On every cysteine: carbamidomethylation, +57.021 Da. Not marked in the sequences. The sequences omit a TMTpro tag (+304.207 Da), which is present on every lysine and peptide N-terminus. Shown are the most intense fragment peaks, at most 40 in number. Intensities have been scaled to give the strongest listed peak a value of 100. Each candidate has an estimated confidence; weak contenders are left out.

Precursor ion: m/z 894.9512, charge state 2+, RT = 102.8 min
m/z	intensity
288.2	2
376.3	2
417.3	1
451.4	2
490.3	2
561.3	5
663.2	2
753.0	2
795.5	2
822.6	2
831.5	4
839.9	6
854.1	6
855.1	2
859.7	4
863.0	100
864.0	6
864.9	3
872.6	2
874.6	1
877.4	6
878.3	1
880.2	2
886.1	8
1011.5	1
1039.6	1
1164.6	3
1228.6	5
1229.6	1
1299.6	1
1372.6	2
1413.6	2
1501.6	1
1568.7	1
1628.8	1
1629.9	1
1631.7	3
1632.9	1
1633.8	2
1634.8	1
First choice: ANAPSFFM[Oxidation]ADELR
Conf.: fairly confident
Runners-up: none close
PTMs: oxidation on M8 | Calculated mass: 1787.8837 Da | Explained intensity: 14% | Cleavages seen: 5 of 12 | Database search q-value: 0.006 | Source protein: PAN2-PAN3 deadenylation complex subunit PAN3 (PAN3, Q58A45) | Protein positions: 438-450 | Organism: Homo sapiens | Precursor neutral mass: 1787.888 Da
Labelled peaks:
288.2	2	y2+
376.3	2	b1+
417.3	1	y3+
451.4	2	n/a
490.3	2	b2+
561.3	5	b3+
663.2	2	n/a
753.0	2	n/a
795.5	2	n/a
822.6	2	n/a
831.5	4	n/a
839.9	6	n/a
854.1	6	n/a
855.1	2	n/a
859.7	4	n/a
863.0	100	n/a
864.0	6	n/a
864.9	3	n/a
872.6	2	n/a
874.6	1	n/a
877.4	6	n/a
878.3	1	n/a
880.2	2	n/a
886.1	8	parent-H2O++
1011.5	1	n/a
1039.6	1	n/a
1164.6	3	n/a
1228.6	5	y10+
1229.6	1	n/a
1299.6	1	n/a
1372.6	2	b10+
1413.6	2	n/a
1501.6	1	n/a
1568.7	1	n/a
1628.8	1	n/a
1629.9	1	n/a
1631.7	3	n/a
1632.9	1	n/a
1633.8	2	n/a
1634.8	1	n/a

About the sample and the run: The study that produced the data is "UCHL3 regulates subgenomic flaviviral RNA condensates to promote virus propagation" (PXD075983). organism=Homo sapiens. Sample details: strain: HEK293; material: streptavidin pulldown of cell lysate; extract: biotinylated proteins (BASU proximity labelling, streptavidin enrichment); mixed conditions: ZIKV sfRNA-BoxB or control RNA motif, Zika virus or mock infection. Enzyme: trypsin. Instrument = Q Exactive HF; fragmentation = CID. Fragment masses are of low resolution, good to about 0.5 m/z.